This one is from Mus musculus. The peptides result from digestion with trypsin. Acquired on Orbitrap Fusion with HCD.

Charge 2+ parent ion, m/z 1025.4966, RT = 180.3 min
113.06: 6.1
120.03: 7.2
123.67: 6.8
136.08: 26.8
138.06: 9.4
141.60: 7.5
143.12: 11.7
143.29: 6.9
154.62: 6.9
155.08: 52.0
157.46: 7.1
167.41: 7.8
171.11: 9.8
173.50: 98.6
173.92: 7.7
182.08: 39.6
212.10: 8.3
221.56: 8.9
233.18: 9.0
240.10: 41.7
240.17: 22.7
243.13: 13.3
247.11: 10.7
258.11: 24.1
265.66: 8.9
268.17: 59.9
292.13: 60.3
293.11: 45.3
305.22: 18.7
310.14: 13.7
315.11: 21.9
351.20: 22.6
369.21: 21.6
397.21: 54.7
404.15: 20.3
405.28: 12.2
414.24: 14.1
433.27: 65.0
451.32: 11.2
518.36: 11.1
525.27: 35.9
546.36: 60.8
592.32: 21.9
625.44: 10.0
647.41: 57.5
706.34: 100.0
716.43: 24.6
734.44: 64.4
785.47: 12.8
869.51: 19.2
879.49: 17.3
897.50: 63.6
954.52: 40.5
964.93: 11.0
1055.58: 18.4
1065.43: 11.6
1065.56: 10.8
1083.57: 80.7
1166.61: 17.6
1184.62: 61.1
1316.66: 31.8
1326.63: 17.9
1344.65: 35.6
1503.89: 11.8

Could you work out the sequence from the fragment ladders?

The precursor m/z of 1025.4966 at charge 2+ translates to a neutral mass of 2048.979 Da.

y ions in order from the C-terminus, measured from water plus a proton (19.018):
y1 182.08: +163.06 = Y
y2 310.14: +128.06 = Q
y? 706.34: +396.20 = an unresolved gap
Gap between the last y ion and the whole peptide (MH+): 1343.65 = an unresolved gap

b series | from N-terminus | start H+ (1.007):
b1 433.27: +432.26 = Q with the terminal +304.21
b2 546.36: +113.09 = L/I
b3 647.41: +101.05 = T
b4 734.44: +87.03 = S
b5 897.50: +163.06 = Y
b6 954.52: +57.02 = G
b7 1083.57: +129.05 = E
b8 1184.62: +101.05 = T
b9 1344.65: +160.03 = C(+57.02)

From these steps alone: (+304.21)-QLTSYGETC(+57.02)<396.20>QY. Leu and Ile weigh the same, so both are written L.

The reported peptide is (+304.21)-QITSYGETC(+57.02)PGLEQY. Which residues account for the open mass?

The gap of 396.20 is PGLE, calculated 396.201.
The peptide's calculated mass is 2048.969 Da.

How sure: confident, 99%
Peak identities: [(136.08, "immonium Y"), (143.12, "int GL-CO"), (155.08, "int PG"), (171.11, "int GL"), (182.08, "y1"), (240.10, "int EQ-H2O"), (243.13, "int LE"), (258.11, "int EQ"), (268.17, "int PGL"), (292.13, "y2-H2O"), (293.11, "y2-NH3"), (305.22, "cleaved tag"), (310.14, "y2"), (315.11, "int C(+57.02)PG"), (397.21, "int PGLE"), (405.28, "a1"), (433.27, "b1"), (518.36, "a2"), (525.27, "int PGLEQ"), (546.36, "b2"), (647.41, "b3"), (706.34, "y6"), (716.43, "b4-H2O"), (734.44, "b4"), (869.51, "a5"), (879.49, "b5-H2O"), (897.50, "b5"), (954.52, "b6"), (1055.58, "a7"), (1065.56, "b7-H2O"), (1083.57, "b7"), (1166.61, "b8-H2O"), (1184.62, "b8"), (1316.66, "a9"), (1326.63, "b9-H2O"), (1344.65, "b9")]